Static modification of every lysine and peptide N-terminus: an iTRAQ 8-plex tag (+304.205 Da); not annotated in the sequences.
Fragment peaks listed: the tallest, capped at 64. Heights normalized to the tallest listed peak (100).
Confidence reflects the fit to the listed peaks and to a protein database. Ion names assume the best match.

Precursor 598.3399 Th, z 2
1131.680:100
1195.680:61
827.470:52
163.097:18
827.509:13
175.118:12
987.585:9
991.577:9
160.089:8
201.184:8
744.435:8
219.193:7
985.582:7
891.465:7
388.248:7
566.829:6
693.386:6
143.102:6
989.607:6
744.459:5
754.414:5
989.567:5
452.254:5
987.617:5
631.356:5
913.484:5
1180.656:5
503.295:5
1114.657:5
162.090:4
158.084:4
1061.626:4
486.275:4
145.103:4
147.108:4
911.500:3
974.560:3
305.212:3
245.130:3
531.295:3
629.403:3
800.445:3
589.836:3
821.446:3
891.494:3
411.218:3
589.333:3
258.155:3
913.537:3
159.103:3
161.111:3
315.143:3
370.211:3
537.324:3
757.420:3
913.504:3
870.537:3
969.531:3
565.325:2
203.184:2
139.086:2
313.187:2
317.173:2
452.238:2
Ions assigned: 175.12 is y1+, 305.21 is intact tag, 452.25 is b1+, 486.28 is y4-NH3+, 503.30 is y4+, 565.33 is b2+, 589.33 is prec-H2O++, 589.84 is prec-NH3++, 631.36 is y5+, 693.39 is b3+, 744.44 is y6+, 821.45 is b4+, 870.54 is b5-CH4SO+, 1195.68 is prec+
Candidate sequences:
1) M[+15.9949]LQQLSR - high, 90%
Mods: oxidation on M1 | Elemental formula: C43[13C]7H90N15[15N]O15S | Bond coverage: 5 of 6 | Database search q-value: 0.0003 | Protein match: Peptidase (TEU_00545, A0A097QR49) | Residues: 38-44 | Species: Thermococcus eurythermalis

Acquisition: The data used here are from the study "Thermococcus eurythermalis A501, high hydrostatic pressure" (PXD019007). The sample was sourced from Thermococcus eurythermalis. Cells lysed in urea/thiourea/CHAPS, reduced, alkylated, acetone precipitated, trypsin digested, 8-plex iTRAQ labelled, pooled, SCX fractionated into 20 fractions; nano-LC C18 35 min gradient, TripleTOF 5600 IDA. Sample conditions: strain: A501; material: cells; medium: Thermococcales rich medium; genome: CP008887-CP008888. Digest: trypsin. The peptides were measured on TripleTOF 5600.